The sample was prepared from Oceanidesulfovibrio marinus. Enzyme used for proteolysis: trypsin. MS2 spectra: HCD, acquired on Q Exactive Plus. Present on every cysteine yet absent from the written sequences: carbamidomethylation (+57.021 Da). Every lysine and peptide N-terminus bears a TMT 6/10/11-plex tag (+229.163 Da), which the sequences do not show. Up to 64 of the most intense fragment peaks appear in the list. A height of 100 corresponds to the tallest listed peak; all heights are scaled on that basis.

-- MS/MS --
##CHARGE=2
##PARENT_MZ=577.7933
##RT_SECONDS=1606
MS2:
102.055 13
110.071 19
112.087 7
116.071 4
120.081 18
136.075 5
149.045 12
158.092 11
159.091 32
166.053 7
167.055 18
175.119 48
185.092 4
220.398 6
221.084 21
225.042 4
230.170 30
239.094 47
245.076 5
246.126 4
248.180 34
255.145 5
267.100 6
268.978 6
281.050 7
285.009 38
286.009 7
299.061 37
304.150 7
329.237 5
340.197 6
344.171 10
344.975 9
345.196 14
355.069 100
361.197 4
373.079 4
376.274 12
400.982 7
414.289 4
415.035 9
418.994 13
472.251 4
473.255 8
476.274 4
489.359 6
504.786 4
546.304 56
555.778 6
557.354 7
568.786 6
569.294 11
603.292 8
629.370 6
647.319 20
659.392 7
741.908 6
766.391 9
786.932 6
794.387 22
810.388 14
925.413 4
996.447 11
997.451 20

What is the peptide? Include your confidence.
DTSNFWR 0.98

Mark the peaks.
{"y(1)": 175.119, "W immonium": 159.091, "intact tag": 230.170, "b(5)": 794.387, "b(4)": 647.319, "F immonium": 120.081, "y(6)": 810.388, "b(1)": 345.196, "y(1)-NH3": 158.092, "y(2)-NH3": 344.171, "a(5)": 766.391, "R-NH3 immonium": 112.087, "precursor-H2O^2": 568.786, "y(2)": 361.197}

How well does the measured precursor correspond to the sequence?
Compared with the calculated m/z (577.7932), the error amounts to +0.1 ppm.